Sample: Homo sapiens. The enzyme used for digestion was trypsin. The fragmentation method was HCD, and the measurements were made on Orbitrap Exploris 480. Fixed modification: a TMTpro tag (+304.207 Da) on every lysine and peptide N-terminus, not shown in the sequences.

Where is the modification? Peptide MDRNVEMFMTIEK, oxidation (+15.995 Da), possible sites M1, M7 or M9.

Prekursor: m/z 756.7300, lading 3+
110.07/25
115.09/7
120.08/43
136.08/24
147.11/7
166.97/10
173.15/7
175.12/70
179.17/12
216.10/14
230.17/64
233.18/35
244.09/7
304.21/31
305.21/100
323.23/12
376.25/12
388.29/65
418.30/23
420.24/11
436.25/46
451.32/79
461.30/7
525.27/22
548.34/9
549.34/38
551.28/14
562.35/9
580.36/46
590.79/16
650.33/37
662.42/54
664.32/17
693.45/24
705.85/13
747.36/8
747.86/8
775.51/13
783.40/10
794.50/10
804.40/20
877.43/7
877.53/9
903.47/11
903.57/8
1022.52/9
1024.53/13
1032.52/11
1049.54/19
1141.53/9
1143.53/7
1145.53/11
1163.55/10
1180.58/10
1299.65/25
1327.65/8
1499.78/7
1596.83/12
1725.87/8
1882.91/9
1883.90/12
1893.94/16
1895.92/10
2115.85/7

Checked against b7++ at 590.79, b8++ at 664.32 and b7 at 1180.58: M9 fits, no fit for M7. Compatible with b1 at 436.25, b6++ at 525.27 and b6 at 1049.54: M9. Not compatible: M1. Localized to M9: MDRNVEMFM(+15.99)TIEK.

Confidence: 99%
Ion assignments:
intact tag: 305.21
y1: 451.32
y2: 580.36
b1: 436.25
imm(F): 120.08
a8: 1299.65
y3: 693.45
b6++: 525.27
b4-NH3: 804.40
b6: 1049.54
b8++: 664.32
b7++: 590.79
b2: 551.28
b6-NH3: 1032.52
b5-NH3: 903.47
b7-NH3: 1163.55
y4: 794.50
b7: 1180.58
y2-H2O: 562.35
y5-CH4SO: 877.53
b8: 1327.65